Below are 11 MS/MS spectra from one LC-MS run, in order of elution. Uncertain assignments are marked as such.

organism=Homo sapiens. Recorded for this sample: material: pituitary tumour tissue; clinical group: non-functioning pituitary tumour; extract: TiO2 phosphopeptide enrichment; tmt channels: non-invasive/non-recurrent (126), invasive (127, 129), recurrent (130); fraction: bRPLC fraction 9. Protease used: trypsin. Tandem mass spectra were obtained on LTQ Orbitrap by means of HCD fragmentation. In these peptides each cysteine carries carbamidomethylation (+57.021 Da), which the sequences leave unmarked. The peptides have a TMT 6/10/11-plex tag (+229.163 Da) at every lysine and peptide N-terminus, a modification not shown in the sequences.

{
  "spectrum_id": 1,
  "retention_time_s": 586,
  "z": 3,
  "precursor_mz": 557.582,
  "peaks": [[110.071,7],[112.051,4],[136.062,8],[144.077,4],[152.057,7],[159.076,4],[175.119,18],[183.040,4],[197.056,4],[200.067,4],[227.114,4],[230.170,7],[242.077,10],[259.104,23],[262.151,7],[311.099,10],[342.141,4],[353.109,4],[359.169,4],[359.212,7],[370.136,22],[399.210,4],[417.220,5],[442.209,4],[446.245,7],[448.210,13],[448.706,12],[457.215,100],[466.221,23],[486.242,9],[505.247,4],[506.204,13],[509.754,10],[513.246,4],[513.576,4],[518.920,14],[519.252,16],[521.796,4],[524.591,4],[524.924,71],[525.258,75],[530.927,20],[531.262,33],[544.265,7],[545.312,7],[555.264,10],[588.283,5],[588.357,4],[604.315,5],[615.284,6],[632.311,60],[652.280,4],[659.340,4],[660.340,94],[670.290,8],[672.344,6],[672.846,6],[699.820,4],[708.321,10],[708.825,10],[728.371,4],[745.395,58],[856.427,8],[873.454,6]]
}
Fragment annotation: 457.215 [y8-H3PO4++]; 660.340 [b4]; 525.258 [precursor-H3PO4+++ isotope]; 524.924 [precursor-H3PO4+++]; 175.119 [y1]; 506.204 [y8++]; 555.264 [y5-H3PO4]; 509.754 [b7++]; 486.242 [y4]; 670.290 [y6-H3PO4]; 262.151 [y2]; 544.265 [b8-H3PO4++]; 110.071 [imm. H]; 230.170 [cleaved tag]; 446.245 [b2]; 545.312 [b3]; 359.212 [b1]; 359.169 [internal DSR]; 699.820 [b11-H3PO4++]; 399.210 [y3]
Best match: ESVDSRDS(ph)SHSR
Confidence: very high

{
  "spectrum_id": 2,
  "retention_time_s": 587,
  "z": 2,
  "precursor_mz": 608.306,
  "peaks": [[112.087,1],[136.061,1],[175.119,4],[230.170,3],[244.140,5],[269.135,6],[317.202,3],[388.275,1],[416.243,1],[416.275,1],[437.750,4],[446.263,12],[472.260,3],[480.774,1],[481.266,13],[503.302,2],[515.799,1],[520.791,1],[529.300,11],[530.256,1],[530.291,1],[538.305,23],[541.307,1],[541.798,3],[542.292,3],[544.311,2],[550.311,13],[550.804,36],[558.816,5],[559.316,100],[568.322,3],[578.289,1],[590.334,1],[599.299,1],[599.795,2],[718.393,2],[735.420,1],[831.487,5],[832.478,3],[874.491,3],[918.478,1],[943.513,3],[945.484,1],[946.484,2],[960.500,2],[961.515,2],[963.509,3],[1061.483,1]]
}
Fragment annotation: 559.316 [precursor-H3PO4++]; 244.140 [y2-H3PO4]; 175.119 [y1]; 437.750 [b6++]; 230.170 [cleaved tag]; 943.513 [b7-H3PO4]; 874.491 [b6]; 472.260 [b7-H3PO4++]; 317.202 [b1]; 599.795 [precursor-NH3++]; 718.393 [b5]; 503.302 [b3]; 599.299 [precursor-H2O++]; 416.275 [b2]; 590.334 [b4]; 112.087 [imm. R-NH3]; 388.275 [a2]
Best match: SVSSQRS(ph)R
Confidence: very high

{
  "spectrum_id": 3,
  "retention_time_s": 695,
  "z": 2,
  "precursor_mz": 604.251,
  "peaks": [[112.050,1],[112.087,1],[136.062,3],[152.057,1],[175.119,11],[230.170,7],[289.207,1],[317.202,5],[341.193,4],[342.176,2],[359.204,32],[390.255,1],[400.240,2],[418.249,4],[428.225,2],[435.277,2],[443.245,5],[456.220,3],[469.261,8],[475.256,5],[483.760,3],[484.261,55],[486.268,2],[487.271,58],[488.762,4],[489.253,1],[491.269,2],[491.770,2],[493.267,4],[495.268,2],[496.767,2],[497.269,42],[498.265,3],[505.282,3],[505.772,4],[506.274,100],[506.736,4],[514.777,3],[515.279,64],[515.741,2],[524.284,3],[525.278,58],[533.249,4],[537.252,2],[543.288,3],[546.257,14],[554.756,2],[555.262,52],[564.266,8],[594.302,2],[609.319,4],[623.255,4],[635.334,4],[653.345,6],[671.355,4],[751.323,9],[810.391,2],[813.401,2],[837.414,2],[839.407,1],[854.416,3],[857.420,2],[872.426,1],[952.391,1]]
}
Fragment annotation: 487.271 [b3-H3PO4]; 525.278 [y5-H3PO4]; 555.262 [precursor-H3PO4++]; 359.204 [y3]; 175.119 [y1]; 751.323 [b5-H3PO4]; 230.170 [cleaved tag]; 317.202 [b1]; 623.255 [y5]; 341.193 [y3-H2O]; 418.249 [b2]; 342.176 [y3-NH3]; 400.240 [b2-H2O]; 428.225 [y4-H3PO4]; 289.207 [a1]; 390.255 [a2]; 112.087 [imm. R-NH3]
Best match: STS(ph)PS(ph)PSR
Confidence: very high

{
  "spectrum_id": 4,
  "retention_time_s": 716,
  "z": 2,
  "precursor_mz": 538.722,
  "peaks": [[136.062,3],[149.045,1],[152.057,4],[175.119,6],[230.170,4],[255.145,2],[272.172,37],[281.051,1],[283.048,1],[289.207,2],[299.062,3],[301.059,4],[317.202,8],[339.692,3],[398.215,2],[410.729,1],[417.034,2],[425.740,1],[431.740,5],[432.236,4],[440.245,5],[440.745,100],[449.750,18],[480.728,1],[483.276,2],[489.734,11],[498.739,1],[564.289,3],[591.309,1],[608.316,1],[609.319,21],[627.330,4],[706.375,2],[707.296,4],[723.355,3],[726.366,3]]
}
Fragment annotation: 272.172 [y2]; 489.734 [precursor-H3PO4++]; 317.202 [b1]; 175.119 [y1]; 707.296 [b5-H3PO4]; 230.170 [cleaved tag]; 483.276 [b3-H3PO4]; 398.215 [y4-H3PO4]; 255.145 [y2-NH3]; 289.207 [a1]
Best match: SPS(ph)GS(ph)PR
Confidence: high
Close rivals: S(ph)PSGS(ph)PR (very low)
The site of the modification is ambiguous.

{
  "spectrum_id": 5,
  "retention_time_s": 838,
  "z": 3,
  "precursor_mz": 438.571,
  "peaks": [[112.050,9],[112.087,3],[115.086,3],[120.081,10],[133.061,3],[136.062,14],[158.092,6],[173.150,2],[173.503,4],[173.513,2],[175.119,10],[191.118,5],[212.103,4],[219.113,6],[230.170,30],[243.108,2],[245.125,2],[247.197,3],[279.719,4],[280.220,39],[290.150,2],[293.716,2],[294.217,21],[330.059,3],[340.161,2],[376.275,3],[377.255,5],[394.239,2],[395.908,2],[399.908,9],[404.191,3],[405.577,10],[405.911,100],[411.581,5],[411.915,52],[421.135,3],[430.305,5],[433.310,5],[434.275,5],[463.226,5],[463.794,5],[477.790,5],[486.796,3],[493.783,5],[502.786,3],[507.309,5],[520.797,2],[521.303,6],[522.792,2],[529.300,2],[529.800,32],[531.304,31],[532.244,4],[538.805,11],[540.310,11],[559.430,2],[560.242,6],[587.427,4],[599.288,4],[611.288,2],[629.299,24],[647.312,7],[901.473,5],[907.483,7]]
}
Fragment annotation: 405.911 [precursor-H3PO4+++]; 230.170 [cleaved tag]; 629.299 [y7-H3PO4]; 294.217 [b1++]; 175.119 [y1]; 521.303 [b7-H3PO4++]; 158.092 [y1-NH3]; 463.226 [y5]; 377.255 [b3-H3PO4++]; 477.790 [b6-H3PO4++]; 434.275 [b5-H3PO4++]; 587.427 [b1]; 532.244 [y6-H3PO4]; 112.087 [imm. R-NH3]; 245.125 [y2-NH3]; 559.430 [a1]
Best match: KPS(ph)GGSSR
Confidence: high

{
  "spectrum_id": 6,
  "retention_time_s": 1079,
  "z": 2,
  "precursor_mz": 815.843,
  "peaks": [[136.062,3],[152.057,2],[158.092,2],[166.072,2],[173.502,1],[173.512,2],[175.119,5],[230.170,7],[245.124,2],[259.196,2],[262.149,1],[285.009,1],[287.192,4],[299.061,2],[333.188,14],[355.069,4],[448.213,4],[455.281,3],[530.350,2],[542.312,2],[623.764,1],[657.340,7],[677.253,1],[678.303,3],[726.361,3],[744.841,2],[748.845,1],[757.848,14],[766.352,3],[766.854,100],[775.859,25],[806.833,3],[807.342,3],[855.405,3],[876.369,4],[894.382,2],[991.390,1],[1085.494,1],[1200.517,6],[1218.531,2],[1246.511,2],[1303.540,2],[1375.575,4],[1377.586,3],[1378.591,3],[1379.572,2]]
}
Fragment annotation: 766.854 [precursor-H3PO4++]; 333.188 [y3]; 230.170 [cleaved tag]; 657.340 [b5]; 1200.517 [b10-H3PO4]; 175.119 [y1]; 287.192 [b1]; 876.369 [y8-H3PO4]; 448.213 [y4]; 855.405 [b7-H3PO4]; 807.342 [y7]; 678.303 [y6]; 726.361 [b6-H3PO4]; 806.833 [precursor-H2O++]; 455.281 [b3]; 1246.511 [y12-H3PO4]; 245.124 [y2-NH3]; 158.092 [y1-NH3]; 542.312 [b4]; 259.196 [a1]; 991.390 [y9-H3PO4]; 623.764 [y12-H3PO4++]; 1085.494 [b9-H3PO4]; 262.149 [y2]
Best match: GPASDS(ph)ETEDASR
Confidence: very high

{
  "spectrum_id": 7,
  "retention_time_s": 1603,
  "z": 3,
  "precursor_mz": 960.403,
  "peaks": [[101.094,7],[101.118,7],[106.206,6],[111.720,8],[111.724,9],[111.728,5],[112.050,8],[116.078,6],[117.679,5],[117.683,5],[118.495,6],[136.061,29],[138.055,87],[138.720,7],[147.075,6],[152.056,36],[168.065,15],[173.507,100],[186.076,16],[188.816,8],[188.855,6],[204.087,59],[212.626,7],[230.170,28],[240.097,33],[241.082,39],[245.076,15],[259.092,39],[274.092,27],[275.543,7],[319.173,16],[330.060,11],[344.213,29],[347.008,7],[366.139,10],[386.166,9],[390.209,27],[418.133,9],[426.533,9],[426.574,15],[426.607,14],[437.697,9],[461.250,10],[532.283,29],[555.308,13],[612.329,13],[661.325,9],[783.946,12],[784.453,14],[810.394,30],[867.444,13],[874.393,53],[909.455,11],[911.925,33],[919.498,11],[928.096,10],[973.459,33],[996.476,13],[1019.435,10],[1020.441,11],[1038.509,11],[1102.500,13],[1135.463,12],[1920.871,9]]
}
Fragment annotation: 874.393 [b8]; 973.459 [b9]; 810.394 [b8-CH4SO]; 532.283 [y6]; 344.213 [b2]; 230.170 [cleaved tag]; 390.209 [y4]; 319.173 [y3]; 1102.500 [b10]; 612.329 [b6]; 555.308 [b5]; 1020.441 [y10 isotope]; 1038.509 [b10-CH4SO]; 461.250 [y5]; 1019.435 [y10]; 661.325 [y7]; 386.166 [internal EQQ]
Best match: GGPGGGM(ox)DVEQQEEEDNDEEAAAGSR
Confidence: high

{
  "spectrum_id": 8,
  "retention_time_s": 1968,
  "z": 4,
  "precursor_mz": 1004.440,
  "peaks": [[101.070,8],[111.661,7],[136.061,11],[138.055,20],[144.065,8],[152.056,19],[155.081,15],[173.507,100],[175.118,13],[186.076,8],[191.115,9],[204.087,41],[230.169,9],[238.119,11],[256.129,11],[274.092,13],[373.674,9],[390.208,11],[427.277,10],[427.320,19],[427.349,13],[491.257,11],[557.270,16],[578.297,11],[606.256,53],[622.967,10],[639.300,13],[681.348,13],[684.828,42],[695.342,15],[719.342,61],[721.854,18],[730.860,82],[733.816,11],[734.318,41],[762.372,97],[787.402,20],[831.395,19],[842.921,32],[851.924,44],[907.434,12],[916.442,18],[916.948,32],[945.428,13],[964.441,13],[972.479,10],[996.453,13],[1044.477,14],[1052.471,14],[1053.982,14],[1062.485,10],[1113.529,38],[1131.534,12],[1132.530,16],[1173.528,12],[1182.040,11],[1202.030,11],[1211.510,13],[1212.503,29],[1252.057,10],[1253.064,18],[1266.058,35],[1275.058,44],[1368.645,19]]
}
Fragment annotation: 762.372 [y7]; 730.860 [b12++]; 719.342 [b5]; 606.256 [y11++]; 1275.058 [b21++]; 851.924 [b14++]; 684.828 [y14-H3PO4++]; 1113.529 [y11-H3PO4]; 1266.058 [b21-H2O++]; 842.921 [b14-H2O++]; 916.948 [b15++ isotope]; 787.402 [b13++]; 1368.645 [y14-H3PO4]; 831.395 [y8-H3PO4]; 721.854 [b12-H2O++]; 916.442 [b15++]; 557.270 [y11-H3PO4++]; 155.081 [internal PG]; 695.342 [b11++]; 1044.477 [b17-H2O++]; 945.428 [y9-H3PO4]; 996.453 [b16++]; 1211.510 [y11]; 175.118 [y1]; 907.434 [b15-H2O++]; 1173.528 [b19-NH3++]; 491.257 [y4]; 1182.040 [b19++]; 256.129 [internal PGT]; 390.208 [y3]; 1202.030 [b20-NH3++]; 238.119 [internal PGT-H2O]; 733.816 [y14++]; 230.169 [cleaved tag]; 101.070 [imm. Q]
Best match: GSETDGRDQTIALEECNQEGEPGTPANS(ph)PSSTSQR
Confidence: very high

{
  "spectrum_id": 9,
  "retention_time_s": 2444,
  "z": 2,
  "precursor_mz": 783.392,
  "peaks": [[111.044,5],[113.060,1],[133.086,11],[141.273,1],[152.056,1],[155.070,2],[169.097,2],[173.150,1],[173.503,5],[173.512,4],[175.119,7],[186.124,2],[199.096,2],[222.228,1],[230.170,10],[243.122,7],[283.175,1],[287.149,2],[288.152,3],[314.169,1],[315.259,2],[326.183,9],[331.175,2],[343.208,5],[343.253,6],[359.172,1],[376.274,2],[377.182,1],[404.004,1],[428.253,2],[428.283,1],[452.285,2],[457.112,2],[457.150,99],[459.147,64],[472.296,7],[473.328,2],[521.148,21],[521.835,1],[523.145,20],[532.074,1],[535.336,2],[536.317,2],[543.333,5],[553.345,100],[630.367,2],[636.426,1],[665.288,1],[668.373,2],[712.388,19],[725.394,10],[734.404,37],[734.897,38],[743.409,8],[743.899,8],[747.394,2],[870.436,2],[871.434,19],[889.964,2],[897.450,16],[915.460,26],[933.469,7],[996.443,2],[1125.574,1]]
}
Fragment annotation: 553.345 [y5]; 734.404 [precursor-H3PO4++]; 915.460 [b7-H3PO4]; 230.170 [cleaved tag]; 326.183 [y3-NH3]; 175.119 [y1]; 472.296 [b2]; 343.253 [b1]; 543.333 [b3]; 343.208 [y3]; 536.317 [y5-NH3]; 668.373 [y6]; 630.367 [b4]; 315.259 [a1]
Best match: LEASTS(ph)DPLPAR
Confidence: low
Close rivals: LEAST(ph)SDPLPAR (very low); LEAS(ph)TSDPLPAR (very low)
The site of the modification is ambiguous.

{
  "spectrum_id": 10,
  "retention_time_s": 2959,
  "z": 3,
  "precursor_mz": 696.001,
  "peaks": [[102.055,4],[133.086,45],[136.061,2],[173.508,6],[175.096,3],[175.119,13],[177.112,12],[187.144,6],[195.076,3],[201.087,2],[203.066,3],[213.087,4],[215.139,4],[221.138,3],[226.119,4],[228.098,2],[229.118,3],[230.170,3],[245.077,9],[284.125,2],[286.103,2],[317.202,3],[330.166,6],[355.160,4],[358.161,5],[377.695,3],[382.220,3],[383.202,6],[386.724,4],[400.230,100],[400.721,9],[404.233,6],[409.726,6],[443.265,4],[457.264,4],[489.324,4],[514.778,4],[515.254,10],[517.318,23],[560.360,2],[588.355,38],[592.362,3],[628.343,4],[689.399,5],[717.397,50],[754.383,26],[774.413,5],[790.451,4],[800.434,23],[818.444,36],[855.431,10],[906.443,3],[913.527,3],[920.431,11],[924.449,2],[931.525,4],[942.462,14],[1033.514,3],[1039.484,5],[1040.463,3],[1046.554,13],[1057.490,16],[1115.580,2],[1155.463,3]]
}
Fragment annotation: 400.230 [y3]; 717.397 [b5]; 588.355 [b4]; 818.444 [b6]; 754.383 [y7-H3PO4]; 800.434 [b6-H2O]; 517.318 [b3]; 1057.490 [y10-H3PO4]; 942.462 [y9-H3PO4]; 1046.554 [b8]; 175.119 [y1]; 515.254 [y4]; 855.431 [y8-H3PO4]; 187.144 [internal TL-CO]; 404.233 [b2]; 383.202 [y3-NH3]; 330.166 [internal TLD]; 689.399 [a5]; 102.055 [imm. E]; 489.324 [a3]; 215.139 [internal TL]; 628.343 [y5]; 931.525 [b7]; 213.087 [internal DP]; 226.119 [internal PQ]; 790.451 [a6]; 382.220 [y3-H2O]; 229.118 [internal LD]; 230.170 [cleaved tag]; 377.695 [y7-H3PO4++]; 317.202 [b1]; 203.066 [internal DS]; 1155.463 [y10]; 201.087 [internal AE]; 1115.580 [b9-H2O]; 560.360 [a4]
Best match: SSLAETLDSTGS(ph)LDPQR
Confidence: very high

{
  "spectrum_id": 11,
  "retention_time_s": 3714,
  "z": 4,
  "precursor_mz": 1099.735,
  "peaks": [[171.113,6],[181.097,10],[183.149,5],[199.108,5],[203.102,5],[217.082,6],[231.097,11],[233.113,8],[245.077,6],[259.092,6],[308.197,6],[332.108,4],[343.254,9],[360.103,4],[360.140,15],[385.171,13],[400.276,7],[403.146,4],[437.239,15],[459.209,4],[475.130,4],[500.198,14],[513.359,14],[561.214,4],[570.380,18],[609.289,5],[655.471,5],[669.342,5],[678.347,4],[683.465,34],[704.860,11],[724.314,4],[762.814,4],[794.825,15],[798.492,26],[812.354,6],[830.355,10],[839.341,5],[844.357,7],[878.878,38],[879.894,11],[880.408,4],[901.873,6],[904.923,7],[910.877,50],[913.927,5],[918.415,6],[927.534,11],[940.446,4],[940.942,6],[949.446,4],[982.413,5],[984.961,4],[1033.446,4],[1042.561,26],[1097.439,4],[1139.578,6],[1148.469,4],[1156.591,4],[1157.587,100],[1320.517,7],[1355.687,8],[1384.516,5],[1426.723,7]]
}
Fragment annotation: 1157.587 [b9]; 910.877 [y16++]; 878.878 [y16-CH4SO++]; 683.465 [b5]; 1042.561 [b8]; 798.492 [b6]; 570.380 [b4]; 360.140 [internal TEE]; 437.239 [internal PPLE]; 500.198 [internal PTADD]; 513.359 [b3]; 385.171 [internal DPTA]; 927.534 [b7]; 231.097 [internal TE]; 181.097 [internal PT-H2O]; 343.254 [b1]; 1355.687 [b11]; 233.113 [y2]; 400.276 [b2]; 1426.723 [b12]; 1320.517 [y12-CH4SO]; 901.873 [y16-H2O++]; 171.113 [internal GL]; 918.415 [y8-CH4SO]; 308.197 [internal PPL]; 245.077 [internal DE]; 217.082 [internal DT]; 1139.578 [b9-H2O]; 259.092 [internal EE]; 982.413 [y8]; 655.471 [a5]; 609.289 [internal PPLEGD]; 1384.516 [y12]; 199.108 [internal PT]; 203.102 [internal TE-CO]; 1097.439 [y9]; 475.130 [internal DEDD]; 1033.446 [y9-CH4SO]; 332.108 [internal DDT]; 360.103 [internal DED]; 1148.469 [y10-CH4SO]; 403.146 [internal TADD]; 459.209 [internal VTEE]
Best match: LGLGIDEDDPTADDTSAAVTEEMPPLEGDDDTSRM(ox)EEVD
Confidence: high